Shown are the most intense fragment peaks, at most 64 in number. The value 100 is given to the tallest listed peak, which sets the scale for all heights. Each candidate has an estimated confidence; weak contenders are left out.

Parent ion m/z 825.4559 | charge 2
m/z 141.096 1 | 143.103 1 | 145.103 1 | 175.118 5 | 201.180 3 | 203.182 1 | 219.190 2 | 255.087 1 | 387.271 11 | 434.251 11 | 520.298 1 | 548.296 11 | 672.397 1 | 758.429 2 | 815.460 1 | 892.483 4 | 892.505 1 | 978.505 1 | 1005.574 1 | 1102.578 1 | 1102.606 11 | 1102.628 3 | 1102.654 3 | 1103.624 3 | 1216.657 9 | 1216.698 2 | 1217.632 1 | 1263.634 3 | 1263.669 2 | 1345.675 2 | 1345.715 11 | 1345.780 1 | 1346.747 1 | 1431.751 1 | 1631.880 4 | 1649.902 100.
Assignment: (itraq8)-ENPLGYAVDLVR
Est. probability: 0.99
PTMs: an iTRAQ 8-plex tag on the N-terminus; Mass error: -7.2 ppm; Organism: Arachis hypogaea; Observed mass: 1648.897 Da
Marked peaks: 175.118 (y1); 387.271 (y3); 434.251 (b1); 520.298 (a2); 548.296 (b2); 672.397 (y6); 758.429 (b4); 815.460 (b5); 892.483 (y8); 978.505 (b6); 1005.574 (y9); 1102.628 (y10); 1103.624 (y10 13C); 1216.657 (y11); 1263.669 (b9); 1649.902 (parent)

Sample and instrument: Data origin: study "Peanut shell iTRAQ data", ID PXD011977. Sample: Arachis hypogaea. Conditions of this sample: run type: fraction series; material: shell; extract: high-pH reversed-phase peptide fraction; itraq channels: mixed treatment conditions. The digesting enzyme was trypsin. Source instrument: TripleTOF 5600.